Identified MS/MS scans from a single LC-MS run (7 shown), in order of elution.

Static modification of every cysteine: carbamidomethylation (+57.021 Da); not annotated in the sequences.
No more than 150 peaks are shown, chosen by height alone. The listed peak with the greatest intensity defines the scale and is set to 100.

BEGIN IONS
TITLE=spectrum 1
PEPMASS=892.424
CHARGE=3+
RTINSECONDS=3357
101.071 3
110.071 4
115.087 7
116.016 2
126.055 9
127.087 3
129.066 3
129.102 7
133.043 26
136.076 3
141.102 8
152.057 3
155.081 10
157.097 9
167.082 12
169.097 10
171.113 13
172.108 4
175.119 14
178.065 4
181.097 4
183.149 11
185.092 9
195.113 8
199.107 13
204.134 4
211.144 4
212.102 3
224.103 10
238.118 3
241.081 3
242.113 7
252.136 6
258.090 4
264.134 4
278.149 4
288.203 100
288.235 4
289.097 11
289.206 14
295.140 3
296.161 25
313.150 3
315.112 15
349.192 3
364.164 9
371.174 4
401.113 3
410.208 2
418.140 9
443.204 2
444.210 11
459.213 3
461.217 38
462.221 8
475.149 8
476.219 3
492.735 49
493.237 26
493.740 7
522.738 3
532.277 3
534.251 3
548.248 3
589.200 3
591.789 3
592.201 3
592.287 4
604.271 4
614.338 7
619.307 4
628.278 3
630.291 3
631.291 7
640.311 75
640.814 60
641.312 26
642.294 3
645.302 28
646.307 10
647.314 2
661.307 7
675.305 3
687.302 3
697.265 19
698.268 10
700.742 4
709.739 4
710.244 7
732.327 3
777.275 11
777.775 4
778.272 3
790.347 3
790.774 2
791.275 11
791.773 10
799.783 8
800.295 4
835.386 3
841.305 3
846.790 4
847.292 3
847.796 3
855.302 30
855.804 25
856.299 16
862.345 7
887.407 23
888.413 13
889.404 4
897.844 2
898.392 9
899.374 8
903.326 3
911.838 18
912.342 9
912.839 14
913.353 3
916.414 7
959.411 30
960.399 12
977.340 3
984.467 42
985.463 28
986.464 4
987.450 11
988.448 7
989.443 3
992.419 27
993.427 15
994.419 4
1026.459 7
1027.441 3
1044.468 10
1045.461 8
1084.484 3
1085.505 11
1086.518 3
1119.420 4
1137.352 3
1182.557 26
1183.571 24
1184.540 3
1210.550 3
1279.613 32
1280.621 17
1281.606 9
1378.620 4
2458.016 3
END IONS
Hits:
1. TPNPGYGTQAGPSPAPPTPPEEEDLR (0.99)
From protein: Mucolipin-1 (MCOLN1, Q9GZU1)
Taxon: Homo sapiens
Peak labels: [(288.203, "y2"), (640.311, "y11^2"), (640.814, "y11^2+i"), (492.735, "y8^2"), (984.467, "y8"), (1279.613, "y11"), (985.463, "y8+i"), (493.237, "y8^2+i"), (641.312, "y11^2+2i"), (1182.557, "y10"), (296.161, "int. PPT"), (887.407, "y7"), (697.265, "int. PPEEED"), (1280.621, "y11+i"), (289.206, "y2+i"), (175.119, "y1"), (171.113, "a2"), (199.107, "b2"), (888.413, "y7+i"), (167.082, "int. PS-H2O"), (1085.505, "y9"), (444.210, "y7^2"), (987.450, "b10"), (1044.468, "b11"), (169.097, "int. PA"), (155.081, "int. PG"), (698.268, "int. PPEEED+i"), (224.103, "int. GPS-H2O"), (185.092, "int. PS"), (157.097, "int. PS-CO"), (898.392, "b9-H2O"), (195.113, "int. PP"), (899.374, "b9-NH3"), (141.102, "int. PA-CO"), (493.740, "y8^2+2i"), (242.113, "int. GPS"), (661.307, "y5"), (1026.459, "b11-H2O"), (988.448, "b10+i"), (916.414, "b9"), (604.271, "int. PGYGTQ"), (592.287, "y10^2+i"), (986.464, "y8+2i"), (278.149, "int. PPT-H2O"), (1378.620, "b15-H2O"), (181.097, "b2-H2O"), (619.307, "int. PPTPPE"), (534.251, "y9-H2O^2"), (129.066, "int. AG"), (313.150, "b3"), (212.102, "int. PN"), (630.291, "b6"), (687.302, "b7"), (1210.550, "b13-H2O"), (101.071, "imm Q"), (127.087, "int. PG-CO"), (136.076, "imm Y"), (591.789, "y10^2"), (1027.441, "b11-NH3"), (295.140, "b3-H2O"), (790.347, "y6"), (532.277, "y4"), (410.208, "b4")]

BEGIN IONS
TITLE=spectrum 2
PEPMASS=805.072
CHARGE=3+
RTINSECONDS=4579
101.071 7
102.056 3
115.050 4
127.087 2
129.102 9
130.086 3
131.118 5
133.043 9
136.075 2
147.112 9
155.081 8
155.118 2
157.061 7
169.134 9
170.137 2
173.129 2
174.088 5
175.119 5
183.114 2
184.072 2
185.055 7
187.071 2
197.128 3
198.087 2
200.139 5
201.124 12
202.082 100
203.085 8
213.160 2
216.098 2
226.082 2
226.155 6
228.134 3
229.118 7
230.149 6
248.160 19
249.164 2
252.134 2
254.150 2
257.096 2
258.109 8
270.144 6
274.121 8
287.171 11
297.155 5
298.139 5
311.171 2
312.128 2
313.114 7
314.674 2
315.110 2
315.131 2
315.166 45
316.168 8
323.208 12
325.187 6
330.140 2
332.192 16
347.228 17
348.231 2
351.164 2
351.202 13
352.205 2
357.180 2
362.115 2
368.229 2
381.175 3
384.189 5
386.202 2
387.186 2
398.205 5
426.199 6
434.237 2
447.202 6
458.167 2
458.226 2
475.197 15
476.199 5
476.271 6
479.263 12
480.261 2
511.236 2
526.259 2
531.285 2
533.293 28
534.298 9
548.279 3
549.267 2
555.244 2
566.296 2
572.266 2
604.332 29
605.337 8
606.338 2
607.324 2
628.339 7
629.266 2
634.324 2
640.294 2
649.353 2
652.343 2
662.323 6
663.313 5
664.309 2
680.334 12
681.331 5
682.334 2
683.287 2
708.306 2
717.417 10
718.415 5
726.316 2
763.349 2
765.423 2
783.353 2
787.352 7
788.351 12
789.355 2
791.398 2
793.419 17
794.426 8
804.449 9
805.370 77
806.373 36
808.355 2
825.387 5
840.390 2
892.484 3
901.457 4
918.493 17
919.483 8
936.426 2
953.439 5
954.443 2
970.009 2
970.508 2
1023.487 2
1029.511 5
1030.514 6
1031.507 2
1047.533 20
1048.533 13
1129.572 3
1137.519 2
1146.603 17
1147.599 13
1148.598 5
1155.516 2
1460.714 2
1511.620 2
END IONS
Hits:
1. SNICPGPVQSNIVENSLAGEVTK (0.99)
From protein: Dehydrogenase/reductase SDR family member 7 (DHRS7, Q9Y394)
Taxon: Homo sapiens
Peak labels: [(202.082, "b2"), (315.166, "b3"), (604.332, "y6"), (533.293, "y5"), (1047.533, "y10"), (248.160, "y2"), (1146.603, "y11"), (347.228, "y3"), (918.493, "y9"), (475.197, "b4"), (1147.599, "y11+i"), (351.202, "int. PGPV"), (1048.533, "y10+i"), (479.263, "int. PGPVQ"), (201.124, "int. SL"), (287.171, "a3"), (717.417, "y7"), (133.043, "imm C(cam)"), (169.134, "int. PV-CO"), (129.102, "y1-H2O"), (147.112, "y1"), (534.298, "y5+i"), (258.109, "int. AGE"), (203.085, "b2+i"), (155.081, "int. PG"), (605.337, "y6+i"), (316.168, "b3+i"), (274.121, "int. IC"), (229.118, "int. VE"), (101.071, "imm Q"), (185.055, "b2-NH3"), (325.187, "int. PVQ"), (1030.514, "y10-NH3"), (476.271, "y4"), (447.202, "a4"), (230.149, "y2-H2O"), (1148.598, "y11+2i"), (953.439, "b9"), (297.155, "b3-H2O"), (825.387, "b8"), (200.139, "int. NI-CO"), (174.088, "a2"), (718.415, "y7+i"), (476.199, "b4+i"), (1029.511, "y10-H2O"), (298.139, "b3-NH3"), (901.457, "y9-NH3"), (130.086, "y1-NH3"), (197.128, "int. PV"), (1129.572, "y11-NH3"), (228.134, "int. NI"), (102.056, "imm E"), (252.134, "int. PGP"), (458.167, "b4-NH3"), (187.071, "int. GE"), (970.009, "y19^2"), (330.140, "int. QSN"), (566.296, "int. PGPVQS"), (184.072, "b2-H2O"), (216.098, "int. QS"), (629.266, "b6"), (970.508, "y19^2+i"), (954.443, "b9+i"), (708.306, "b7-H2O"), (480.261, "int. PGPVQ+i"), (315.110, "int. CPG"), (254.150, "int. GPV"), (198.087, "int. QS-H2O"), (183.114, "int. SL-H2O"), (352.205, "int. PGPV+i"), (213.160, "int. IV"), (526.259, "int. PVQSN"), (127.087, "int. PG-CO"), (312.128, "int. QSN-H2O"), (936.426, "b9-NH3"), (357.180, "int. AGEV"), (386.202, "int. NSLA"), (808.355, "b8-NH3"), (606.338, "y6+2i"), (726.316, "b7"), (348.231, "y3+i"), (173.129, "int. SL-CO"), (170.137, "int. PV-CO+i"), (249.164, "y2+i"), (387.186, "int. GEVT")]

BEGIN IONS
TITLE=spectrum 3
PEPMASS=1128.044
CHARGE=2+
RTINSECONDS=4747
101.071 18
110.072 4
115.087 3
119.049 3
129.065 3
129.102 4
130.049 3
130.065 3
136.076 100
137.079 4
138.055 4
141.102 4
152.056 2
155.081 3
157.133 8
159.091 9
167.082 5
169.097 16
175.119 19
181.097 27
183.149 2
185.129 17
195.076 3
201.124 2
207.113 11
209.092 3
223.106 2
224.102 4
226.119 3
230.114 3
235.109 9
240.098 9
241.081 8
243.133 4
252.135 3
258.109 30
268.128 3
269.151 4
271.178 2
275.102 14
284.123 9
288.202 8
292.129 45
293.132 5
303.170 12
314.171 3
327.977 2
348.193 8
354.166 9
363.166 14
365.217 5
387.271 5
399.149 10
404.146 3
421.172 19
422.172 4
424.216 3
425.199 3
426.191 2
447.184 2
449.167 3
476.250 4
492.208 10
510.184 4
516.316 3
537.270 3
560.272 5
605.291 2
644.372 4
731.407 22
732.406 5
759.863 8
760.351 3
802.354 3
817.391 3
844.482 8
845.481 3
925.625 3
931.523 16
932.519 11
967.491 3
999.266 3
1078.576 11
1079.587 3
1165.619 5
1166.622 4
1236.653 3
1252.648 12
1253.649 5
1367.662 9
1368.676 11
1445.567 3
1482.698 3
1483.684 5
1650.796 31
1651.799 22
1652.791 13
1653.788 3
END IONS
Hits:
1. IAYQEPADDSSFSLSQEVLR (0.99)
From protein: Stimulator of interferon genes protein (STING1, Q86WV6)
Taxon: Homo sapiens
Peak labels: [(136.076, "imm Y"), (292.129, "int. YQ"), (1650.796, "y15"), (258.109, "int. QE"), (1651.799, "y15+i"), (731.407, "y6"), (175.119, "y1"), (421.172, "int. YQE"), (101.071, "imm Q"), (185.129, "b2"), (931.523, "y8"), (169.097, "int. PA"), (363.166, "int. AYQ"), (1652.791, "y15+2i"), (1252.648, "y11"), (1368.676, "y12+i"), (932.519, "y8+i"), (1078.576, "y9"), (207.113, "int. AY-CO"), (399.149, "int. PADD"), (492.208, "int. AYQE"), (235.109, "int. AY"), (1367.662, "y12"), (284.123, "int. PAD"), (240.098, "int. QE-H2O"), (288.202, "y2"), (157.133, "a2"), (844.482, "y7"), (348.193, "b3"), (293.132, "int. YQ+i"), (732.406, "y6+i"), (387.271, "y3"), (1165.619, "y10"), (1253.649, "y11+i"), (422.172, "int. YQE+i"), (644.372, "y5"), (1166.622, "y10+i"), (141.102, "int. PA-CO"), (137.079, "imm Y+i"), (476.250, "b4"), (1482.698, "y13"), (1653.788, "y15+3i"), (516.316, "y4"), (817.391, "y15-NH3^2"), (1079.587, "y9+i"), (845.481, "y7+i"), (230.114, "int. QE-CO"), (605.291, "b5"), (201.124, "int. SL"), (271.178, "y2-NH3")]

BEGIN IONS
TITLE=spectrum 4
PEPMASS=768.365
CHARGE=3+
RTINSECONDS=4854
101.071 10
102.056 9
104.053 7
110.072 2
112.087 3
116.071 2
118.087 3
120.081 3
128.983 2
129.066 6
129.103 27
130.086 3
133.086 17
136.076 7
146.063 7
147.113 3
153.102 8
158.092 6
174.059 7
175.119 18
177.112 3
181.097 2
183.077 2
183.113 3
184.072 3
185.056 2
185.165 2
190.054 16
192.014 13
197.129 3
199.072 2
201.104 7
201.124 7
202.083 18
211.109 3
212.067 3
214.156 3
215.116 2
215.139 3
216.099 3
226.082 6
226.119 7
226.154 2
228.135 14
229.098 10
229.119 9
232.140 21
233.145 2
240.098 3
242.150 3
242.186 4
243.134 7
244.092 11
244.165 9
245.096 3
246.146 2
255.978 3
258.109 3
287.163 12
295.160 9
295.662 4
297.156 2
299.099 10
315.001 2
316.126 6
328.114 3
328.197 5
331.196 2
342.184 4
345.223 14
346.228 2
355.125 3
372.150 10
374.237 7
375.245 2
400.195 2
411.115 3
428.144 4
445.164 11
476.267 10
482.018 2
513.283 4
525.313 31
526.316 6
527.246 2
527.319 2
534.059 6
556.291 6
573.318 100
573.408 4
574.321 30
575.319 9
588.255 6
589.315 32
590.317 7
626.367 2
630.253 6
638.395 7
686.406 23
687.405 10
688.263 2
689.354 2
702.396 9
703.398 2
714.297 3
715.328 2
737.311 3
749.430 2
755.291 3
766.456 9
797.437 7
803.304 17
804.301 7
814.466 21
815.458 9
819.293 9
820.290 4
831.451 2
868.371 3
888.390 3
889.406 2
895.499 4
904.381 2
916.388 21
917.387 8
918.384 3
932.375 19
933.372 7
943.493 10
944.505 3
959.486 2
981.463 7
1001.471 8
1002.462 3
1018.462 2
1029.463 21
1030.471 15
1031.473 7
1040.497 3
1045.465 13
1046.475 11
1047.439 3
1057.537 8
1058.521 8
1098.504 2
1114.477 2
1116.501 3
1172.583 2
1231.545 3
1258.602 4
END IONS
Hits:
1. [Acetyl]-M[Oxidation]DDQRDLISNNEQLPMLGR (0.99)
From protein: HLA class II histocompatibility antigen gamma chain (CD74, P04233)
Taxon: Homo sapiens
Peak labels: [(573.318, "y5"), (574.321, "y5+i"), (686.406, "y6"), (232.140, "y2"), (814.466, "y7"), (932.375, "b7"), (175.119, "y1"), (190.054, "b1"), (345.223, "y3"), (1045.465, "b8"), (287.163, "y5^2"), (1046.475, "b8+i"), (687.405, "y6+i"), (943.493, "y8"), (476.267, "y4"), (101.071, "imm Q"), (372.150, "int. NEQ"), (575.319, "y5+2i"), (819.293, "b6"), (102.056, "imm E"), (1057.537, "y9"), (981.463, "b8-CH4SO"), (933.372, "b7+i"), (797.437, "y7-NH3"), (104.053, "imm M"), (158.092, "y1-NH3"), (316.126, "int. SNN"), (556.291, "y5-NH3"), (328.197, "y3-NH3"), (1258.602, "y11"), (820.290, "b6+i"), (342.184, "int. LPM"), (755.291, "b6-CH4SO"), (112.087, "imm R-NH3"), (215.116, "y2-NH3"), (1114.477, "b9-H2O"), (904.381, "a7"), (233.145, "y2+i"), (346.228, "y3+i"), (400.195, "int. DQR")]

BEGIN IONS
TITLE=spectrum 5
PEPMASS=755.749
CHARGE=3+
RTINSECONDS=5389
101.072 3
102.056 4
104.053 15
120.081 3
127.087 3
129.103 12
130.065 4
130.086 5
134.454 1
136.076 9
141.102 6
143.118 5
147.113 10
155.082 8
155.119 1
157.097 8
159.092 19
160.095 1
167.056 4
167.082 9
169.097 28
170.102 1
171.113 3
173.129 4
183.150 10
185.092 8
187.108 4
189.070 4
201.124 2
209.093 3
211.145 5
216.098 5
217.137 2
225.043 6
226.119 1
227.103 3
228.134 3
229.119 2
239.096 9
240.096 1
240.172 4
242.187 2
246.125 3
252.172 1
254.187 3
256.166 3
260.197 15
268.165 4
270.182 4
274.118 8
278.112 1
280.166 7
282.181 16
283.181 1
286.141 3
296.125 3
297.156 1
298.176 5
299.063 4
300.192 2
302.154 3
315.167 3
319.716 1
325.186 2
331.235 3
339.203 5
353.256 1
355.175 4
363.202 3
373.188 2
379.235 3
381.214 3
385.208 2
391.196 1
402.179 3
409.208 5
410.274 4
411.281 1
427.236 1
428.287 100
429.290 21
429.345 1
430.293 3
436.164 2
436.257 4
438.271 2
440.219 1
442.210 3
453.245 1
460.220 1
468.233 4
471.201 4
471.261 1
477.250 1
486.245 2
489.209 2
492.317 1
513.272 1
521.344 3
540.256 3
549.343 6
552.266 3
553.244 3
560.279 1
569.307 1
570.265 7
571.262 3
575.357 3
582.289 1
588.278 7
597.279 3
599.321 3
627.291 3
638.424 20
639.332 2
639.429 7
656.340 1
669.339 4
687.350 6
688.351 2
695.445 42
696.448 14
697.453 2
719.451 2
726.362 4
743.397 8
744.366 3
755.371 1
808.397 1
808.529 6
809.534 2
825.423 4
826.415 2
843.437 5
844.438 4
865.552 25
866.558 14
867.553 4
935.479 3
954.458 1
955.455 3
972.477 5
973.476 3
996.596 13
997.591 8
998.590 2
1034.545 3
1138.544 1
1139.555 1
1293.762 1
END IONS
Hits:
1. VSWSQVGVEPSIMGIGPIPAIK (0.99)
From protein: Acetyl-CoA acetyltransferase, cytosolic (ACAT2, Q9BWD1)
Taxon: Homo sapiens
Peak labels: [(428.287, "y4"), (695.445, "y7"), (169.097, "b2-H2O"), (865.552, "y9"), (429.290, "y4+i"), (638.424, "y6"), (159.092, "imm W"), (282.181, "int. IPA"), (104.053, "imm M"), (260.197, "y2"), (696.448, "y7+i"), (866.558, "y9+i"), (996.596, "y10"), (129.103, "y1-H2O"), (147.113, "y1"), (183.150, "int. PI-CO"), (167.082, "int. PS-H2O"), (155.082, "int. GP"), (185.092, "int. PS"), (157.097, "int. VG"), (997.591, "y10+i"), (274.118, "int. SW"), (280.166, "int. PSI-H2O"), (570.265, "b5-H2O"), (588.278, "b5"), (639.429, "y6+i"), (687.350, "b6"), (808.529, "y8"), (972.477, "b9"), (216.098, "int. SQ"), (843.437, "b8"), (143.118, "int. GI-CO"), (298.176, "int. PSI"), (211.145, "int. PI"), (130.086, "y1-NH3"), (173.129, "int. SI-CO"), (726.362, "b7-H2O"), (410.274, "y4-H2O"), (268.165, "int. IGP"), (355.175, "b3-H2O"), (187.108, "b2"), (189.070, "int. MG"), (102.056, "imm E"), (825.423, "b8-H2O"), (669.339, "b6-H2O"), (844.438, "b8+i"), (171.113, "int. GI"), (379.235, "int. PIPA"), (331.235, "y3"), (209.093, "int. EP-H2O"), (744.366, "b7"), (228.134, "int. QV"), (127.087, "int. GP-CO"), (101.072, "imm Q"), (442.210, "b4-H2O"), (256.166, "int. VGV"), (286.141, "int. GVE"), (402.179, "int. WSQ"), (315.167, "int. SQV"), (430.293, "y4+2i"), (955.455, "b9-NH3"), (302.154, "int. IMG"), (973.476, "b9+i"), (246.125, "int. SW-CO"), (599.321, "int. PSIMGI"), (227.103, "int. EP"), (998.590, "y10+2i"), (373.188, "b3"), (697.453, "y7+2i"), (325.186, "int. GIGP"), (809.534, "y8+i"), (489.209, "int. SWSQ"), (826.415, "b8-NH3"), (385.208, "int. VGVE"), (201.124, "int. SI"), (229.119, "int. VE"), (242.187, "y2-H2O"), (688.351, "b6+i"), (297.156, "int. SQV-H2O"), (1138.544, "b11-H2O"), (170.102, "b2-H2O+i"), (1139.555, "b11-H2O+i"), (319.716, "y6^2"), (283.181, "int. IPA+i"), (160.095, "imm W+i"), (492.317, "int. PIPAI"), (411.281, "y4-H2O+i"), (460.220, "b4"), (1293.762, "y13"), (560.279, "a5")]

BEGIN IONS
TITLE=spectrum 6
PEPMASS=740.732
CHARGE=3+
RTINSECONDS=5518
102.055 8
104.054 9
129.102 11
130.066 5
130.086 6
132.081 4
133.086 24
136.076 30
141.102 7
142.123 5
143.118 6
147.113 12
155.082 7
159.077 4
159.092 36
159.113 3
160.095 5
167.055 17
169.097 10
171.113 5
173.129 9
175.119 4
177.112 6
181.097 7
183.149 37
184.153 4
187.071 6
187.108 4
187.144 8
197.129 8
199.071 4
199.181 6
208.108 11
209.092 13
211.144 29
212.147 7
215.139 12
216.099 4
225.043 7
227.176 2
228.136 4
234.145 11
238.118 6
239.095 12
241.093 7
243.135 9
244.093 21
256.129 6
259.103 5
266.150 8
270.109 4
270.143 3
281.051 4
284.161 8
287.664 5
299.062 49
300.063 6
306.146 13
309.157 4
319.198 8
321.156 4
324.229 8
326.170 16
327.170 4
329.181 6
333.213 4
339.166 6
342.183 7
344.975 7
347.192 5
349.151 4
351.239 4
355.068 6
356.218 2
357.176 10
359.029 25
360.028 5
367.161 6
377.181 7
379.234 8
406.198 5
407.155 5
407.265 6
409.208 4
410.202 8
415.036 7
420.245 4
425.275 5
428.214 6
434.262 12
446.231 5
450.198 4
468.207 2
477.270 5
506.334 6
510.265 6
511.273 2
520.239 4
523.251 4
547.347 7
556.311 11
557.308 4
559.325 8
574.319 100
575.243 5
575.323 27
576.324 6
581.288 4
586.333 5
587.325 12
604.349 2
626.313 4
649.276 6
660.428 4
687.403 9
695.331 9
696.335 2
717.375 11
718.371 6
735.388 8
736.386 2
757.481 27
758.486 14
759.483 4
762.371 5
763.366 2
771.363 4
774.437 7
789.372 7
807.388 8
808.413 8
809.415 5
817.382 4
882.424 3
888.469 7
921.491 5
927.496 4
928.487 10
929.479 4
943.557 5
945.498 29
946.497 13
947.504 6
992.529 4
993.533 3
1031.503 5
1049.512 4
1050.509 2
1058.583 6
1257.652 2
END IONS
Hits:
1. LTSVDQYLELIGNSLPGTTAK (0.99)
From protein: Protein Niban 2 (NIBAN2, Q96TA1)
Taxon: Homo sapiens
Peak labels: [(574.319, "y6"), (136.076, "imm Y"), (945.498, "y10"), (575.323, "y6+i"), (946.497, "y10+i"), (147.113, "y1"), (215.139, "b2"), (129.102, "y1-H2O"), (556.311, "y6-H2O"), (357.176, "int. PGTT"), (687.403, "y7"), (187.144, "a2"), (807.388, "b7"), (284.161, "b3-H2O"), (102.055, "imm E"), (197.129, "b2-H2O"), (319.198, "y3"), (774.437, "y8"), (241.093, "int. GNS-H2O"), (888.469, "y9"), (789.372, "b7-H2O"), (256.129, "int. PGT"), (238.118, "int. PGT-H2O"), (428.214, "int. PGTTA"), (1058.583, "y11"), (947.504, "y10+2i"), (576.324, "y6+2i"), (130.086, "y1-NH3"), (406.198, "int. YLE"), (477.270, "y5"), (407.155, "int. DQY"), (1031.503, "b9-H2O"), (287.664, "y6^2"), (259.103, "int. GNS"), (586.333, "y12^2"), (520.239, "int. DQYL"), (420.245, "y4"), (626.313, "b6-H2O"), (927.496, "y10-H2O"), (1049.512, "b9"), (356.218, "int. LEL"), (1050.509, "b9+i")]

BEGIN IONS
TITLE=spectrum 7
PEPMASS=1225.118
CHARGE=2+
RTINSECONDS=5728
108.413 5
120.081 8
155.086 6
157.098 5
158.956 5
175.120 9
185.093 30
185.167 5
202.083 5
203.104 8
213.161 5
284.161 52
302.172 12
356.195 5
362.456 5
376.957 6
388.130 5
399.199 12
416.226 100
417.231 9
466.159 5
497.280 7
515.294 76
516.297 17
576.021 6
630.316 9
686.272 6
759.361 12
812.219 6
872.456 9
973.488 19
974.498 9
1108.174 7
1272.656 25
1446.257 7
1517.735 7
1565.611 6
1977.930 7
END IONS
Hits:
1. TTVLNSGFLDEWLTLEDVPSGR (0.90)
From protein: Extended synaptotagmin-1 (ESYT1, Q9BSJ8)
Taxon: Homo sapiens
Peak labels: [(416.226, "y4"), (515.294, "y5"), (284.161, "b3-H2O"), (185.093, "b2-H2O"), (1272.656, "y11"), (973.488, "y9"), (516.297, "y5+i"), (302.172, "b3"), (399.199, "y4-NH3"), (759.361, "y7"), (417.231, "y4+i"), (175.120, "y1"), (974.498, "y9+i"), (872.456, "y8"), (630.316, "y6"), (203.104, "b2"), (120.081, "imm F"), (497.280, "y5-H2O"), (213.161, "int. VL"), (185.167, "int. VL-CO"), (202.083, "int. NS")]

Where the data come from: The specimen is from Homo sapiens. The study characterises protein phosphorylation changes in human primary macrophages infected with influenza A virus (H3N2 Udorn) for 6 hours, compared with uninfected cells. Digested lysates were fractionated by strong cation exchange, and the fractions were phosphopeptide-enriched and analysed by LC-MS/MS. Recorded for this sample: material: primary macrophages; treatment: influenza A virus infection (H3N2 Udorn); time: 6 h; extract: phosphopeptide enrichment (iron affinity); method: Q Exactive positive DDA top10 HCD, 110 min gradient. Fragmentation used: HCD.